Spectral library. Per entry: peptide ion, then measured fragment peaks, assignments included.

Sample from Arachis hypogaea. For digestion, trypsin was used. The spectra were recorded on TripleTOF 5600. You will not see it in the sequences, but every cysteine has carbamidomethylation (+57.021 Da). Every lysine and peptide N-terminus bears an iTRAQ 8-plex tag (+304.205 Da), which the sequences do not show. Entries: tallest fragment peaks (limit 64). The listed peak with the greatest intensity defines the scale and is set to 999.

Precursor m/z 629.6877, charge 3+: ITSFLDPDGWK
451.319  999 "y1"
906.500  760 "y5"
981.560  678 "b6"
418.297  652 "b1"
606.378  418 "b3"
694.420  402 "y3"
588.367  374 "b3-H2O"
753.446  351 "b4"
809.451  285 "y4"
213.089  277 "internal DP"
201.183  265
408.158  259
219.194  255
305.213  246 "tag ion"
407.156  244
159.093  239 "imm W"
634.370  229
735.438  194 "b4-H2O"
519.343  193 "b2"
876.500  186
270.111  179 "internal PDG"
637.397  178 "y2"
160.090  174
725.450  144 "a4"
185.093  143 "internal DP-CO"
145.105  143
501.338  138 "b2-H2O"
143.104  132
888.494  130 "y5-H2O"
866.525  128 "b5"
428.198  123
982.544  108
410.183  103
141.096  96
147.109  93
203.186  90
390.301  88 "a1"
754.463  84
223.076  83
229.121  81 "internal LD"
221.197  75
207.115  65
866.553  64
752.405  64
1021.540  62 "y6"
376.191  60
570.360  60
982.595  56
233.166  55
747.442  55
475.318  54
328.117  52 "internal DPD"
132.081  50
130.067  46
975.558  44
456.187  43 "internal PDGW"
578.381  42 "a3"
201.126  42 "internal LD-CO"
216.115  41
1250.655  40 "b9"
907.474  40
906.545  39
570.355  39
304.227  38
Certainty: almost certain, 99%

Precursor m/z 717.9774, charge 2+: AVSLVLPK
1434.948  999 "precursor"
548.367  427 "y2"
376.249  379 "b1"
201.181  249
774.502  219 "b5"
219.192  200
887.587  185 "b6"
475.314  170 "b2"
451.317  144 "y1"
1434.852  134
795.425  133
145.104  122
675.424  118
305.208  117
143.101  109
147.109  106
259.096  106
562.347  105 "b3"
451.334  103
795.456  92
1130.720  90
661.455  84 "y3"
163.111  81
475.337  76
908.513  76
221.195  73
908.546  70
516.304  65
657.424  62 "b4-H2O"
675.442  61 "b4"
544.348  60 "b3-H2O"
960.628  59 "y6"
136.075  57
447.329  57 "a2"
203.183  55
1059.710  54 "y7"
110.071  54
255.087  54
304.228  54
1021.578  53
1021.639  52
505.326  51
1290.831  51
548.402  51
201.120  49
795.404  49
447.275  49
1431.818  48
808.451  48
1078.561  48
647.433  47
653.398  46
163.100  43
549.363  43
887.619  43
1130.788  43
1216.764  43
1177.654  42
141.091  41
348.254  41 "a1"
1130.750  41
160.086  40
317.175  40
323.214  40
Certainty: almost certain, 99%

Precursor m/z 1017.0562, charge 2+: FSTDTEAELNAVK
201.182  999
755.388  779 "b4"
451.325  753 "y1"
219.197  489
1185.585  469
985.476  447 "b6"
721.391  428
451.307  409
452.274  391 "b1"
147.111  346
1008.534  346 "precursor-NH3^2"
145.108  345
1215.656  270
143.107  264
305.203  264
163.105  263
1056.546  253
1008.048  248 "precursor-H2O^2"
203.185  244
452.293  244
1035.490  241
418.291  241
1253.637  230
221.194  229
219.185  224
305.217  223
823.475  222
1209.623  221
735.449  218
323.226  218
1483.744  215 "b11"
939.525  213
640.375  211
176.109  203
188.113  203
914.458  203
457.252  200
621.427  196 "y3"
1055.527  193
812.450  193
694.405  191
1844.041  185
864.493  182
721.425  182
856.423  182 "b5"
424.275  181
468.277  181
644.291  181
259.097  181
747.450  180
1253.974  177
675.402  167
863.492  162
1298.686  162
1278.714  153 "y9"
1067.574  148
141.092  147
550.391  146 "y2"
1178.549  146
1062.573  145
1465.741  145
161.114  142
1412.709  142 "b10"
223.197  141
Certainty: almost certain, 99%

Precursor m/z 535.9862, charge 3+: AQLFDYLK
504.308  999 "b2"
376.251  728 "b1"
136.076  700 "imm Y"
451.322  669 "y1"
451.308  611
383.163  578
879.482  476 "b5"
201.184  476
259.097  448
617.384  437 "b3"
219.195  345
564.406  316 "y2"
879.520  270
669.401  252
617.414  251
297.143  235
669.376  205
143.107  195
589.401  195 "a3"
189.092  187
145.108  179
305.209  177
163.102  177
476.316  177 "a2"
764.463  175 "b4"
147.109  168
266.101  159
159.094  158
203.187  148
153.109  140
201.195  131
1042.584  129
436.254  121
251.107  120
452.286  114
383.185  112
141.094  112
266.113  103
145.100  102
263.100  102
249.157  102
810.531  97
418.301  93
420.238  93
842.509  93 "y4"
304.216  88
305.225  84
450.330  84
727.454  84 "y3"
842.471  83
1042.514  83
419.295  79
541.295  77
727.488  75
879.450  75
381.167  74
393.265  74
393.292  74
566.359  74
806.467  74
421.250  67
382.176  67
519.302  67
434.260  67
Certainty: almost certain, 99%

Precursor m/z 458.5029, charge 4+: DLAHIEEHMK
110.072  999 "imm H"
420.238  738 "b1"
604.361  339 "b3"
533.323  269 "b2"
451.318  251 "y1"
201.183  193
219.193  116
582.358  114 "y2"
305.208  101
741.416  89 "b4"
223.156  88 "internal HI-CO"
145.104  87
203.184  72
209.104  68 "internal AH"
305.211  67 "tag ion"
221.103  63
576.364  63 "a3"
141.097  63
983.547  59 "b6"
505.329  59 "a2"
143.100  56
147.108  53
376.247  52
378.142  47 "internal EEH-H2O"
251.153  45 "internal HI"
509.241  45
249.097  45
1112.569  44
362.180  43
178.135  42
741.432  41
205.188  40
267.111  40
605.344  38
221.197  38
741.412  37
396.151  36 "internal EEH"
215.120  36
243.133  34 "internal IE"
1112.611  34
322.187  33 "internal LAH"
175.118  32
104.053  31 "imm M"
854.507  29 "b5"
166.061  28
475.321  28
129.102  28
192.078  28
1227.646  27 "y7"
719.428  26 "y3"
163.112  26
161.108  26
977.489  26 "y5"
357.219  26
387.193  25
223.200  25
419.229  25
419.247  23
193.108  23
1830.984  23
322.244  22
580.276  21
136.073  21
487.321  21
Certainty: almost certain, 99%